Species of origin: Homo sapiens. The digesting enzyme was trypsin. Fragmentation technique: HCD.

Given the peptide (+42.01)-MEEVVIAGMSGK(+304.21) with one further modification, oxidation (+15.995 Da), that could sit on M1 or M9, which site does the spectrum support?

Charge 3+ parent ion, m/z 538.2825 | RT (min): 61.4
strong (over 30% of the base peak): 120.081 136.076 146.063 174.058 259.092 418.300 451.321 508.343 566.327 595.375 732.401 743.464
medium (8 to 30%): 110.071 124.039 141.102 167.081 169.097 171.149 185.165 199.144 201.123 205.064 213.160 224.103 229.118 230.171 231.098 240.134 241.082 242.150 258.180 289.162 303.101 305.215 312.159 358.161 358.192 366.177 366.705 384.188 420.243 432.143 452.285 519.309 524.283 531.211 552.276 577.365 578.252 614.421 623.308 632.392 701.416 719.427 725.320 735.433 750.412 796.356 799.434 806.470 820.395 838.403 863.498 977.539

Position of the modification: M9. Written out: (+42.01)-MEEVVIAGM(+15.99)SGK(+304.21). The evidence from b1 at 174.058, b2 at 303.101 and b3 at 432.143 fits M9 and not M1.

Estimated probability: 99%
Annotated peaks:
451.321	y1
508.343	y2
595.375	y3
799.434	y5
174.058	b1
303.101	b2
432.143	b3
531.211	b4
577.365	y3-H2O
735.433	y5-CH4SO
806.470	y6-CH4SO
146.063	a1
242.150	internal IAG
358.161	internal EEV
305.215	tag ion